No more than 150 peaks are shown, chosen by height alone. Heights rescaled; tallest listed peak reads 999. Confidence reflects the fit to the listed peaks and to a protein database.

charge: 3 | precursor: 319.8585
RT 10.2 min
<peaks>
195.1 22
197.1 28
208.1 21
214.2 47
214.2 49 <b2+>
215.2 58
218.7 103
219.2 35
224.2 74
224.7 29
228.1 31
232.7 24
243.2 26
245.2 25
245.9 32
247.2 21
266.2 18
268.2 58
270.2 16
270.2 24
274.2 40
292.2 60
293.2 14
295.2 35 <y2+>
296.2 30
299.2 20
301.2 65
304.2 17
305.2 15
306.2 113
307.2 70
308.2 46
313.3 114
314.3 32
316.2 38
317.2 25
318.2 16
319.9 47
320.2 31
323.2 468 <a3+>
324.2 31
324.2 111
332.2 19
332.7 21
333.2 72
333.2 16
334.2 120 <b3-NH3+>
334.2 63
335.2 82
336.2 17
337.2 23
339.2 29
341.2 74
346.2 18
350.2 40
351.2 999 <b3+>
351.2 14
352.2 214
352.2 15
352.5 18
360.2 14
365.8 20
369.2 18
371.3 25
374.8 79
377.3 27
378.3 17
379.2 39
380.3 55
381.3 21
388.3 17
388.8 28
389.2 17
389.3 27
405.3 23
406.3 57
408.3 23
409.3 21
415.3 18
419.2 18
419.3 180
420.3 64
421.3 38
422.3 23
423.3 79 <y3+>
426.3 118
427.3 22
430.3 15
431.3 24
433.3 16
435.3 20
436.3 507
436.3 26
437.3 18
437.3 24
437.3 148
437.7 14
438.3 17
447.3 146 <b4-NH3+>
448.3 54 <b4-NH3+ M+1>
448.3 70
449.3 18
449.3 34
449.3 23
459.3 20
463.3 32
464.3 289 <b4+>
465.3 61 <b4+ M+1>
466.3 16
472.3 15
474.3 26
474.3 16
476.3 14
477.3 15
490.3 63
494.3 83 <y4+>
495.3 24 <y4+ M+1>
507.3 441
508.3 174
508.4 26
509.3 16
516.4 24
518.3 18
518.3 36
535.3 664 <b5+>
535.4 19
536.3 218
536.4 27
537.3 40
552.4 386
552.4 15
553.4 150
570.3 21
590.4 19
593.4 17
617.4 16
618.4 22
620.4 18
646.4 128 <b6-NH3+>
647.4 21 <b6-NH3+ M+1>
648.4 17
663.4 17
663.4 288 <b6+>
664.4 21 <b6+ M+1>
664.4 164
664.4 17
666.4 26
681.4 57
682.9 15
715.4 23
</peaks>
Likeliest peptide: RGHLAKIY (prob. 99%)
Chemical formula: C44H72N14O10
Theoretical neutral mass: 956.5556 Da
Matched intensity: 35%
Observed mass: 956.554 Da
Residues the ladder does not order: R1-G2, I7-Y8

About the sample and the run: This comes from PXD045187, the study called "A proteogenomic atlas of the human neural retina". The sample derives from Homo sapiens. Proteogenomic atlas of the healthy human neural retina, combining long-read RNA sequencing, whole-genome sequencing and shotgun proteomics to find novel transcript and protein isoforms. Neural retina from three donors without visual impairment was digested with several proteases to maximise coverage and searched against a custom database of predicted novel open reading frames. Conditions of this sample: material: neural retina; clinical group: healthy (no visual impairment). Enzyme: chymotrypsin. Instrument of acquisition: timsTOF Pro 2. Expect fragment mass errors of up to 0.5 m/z.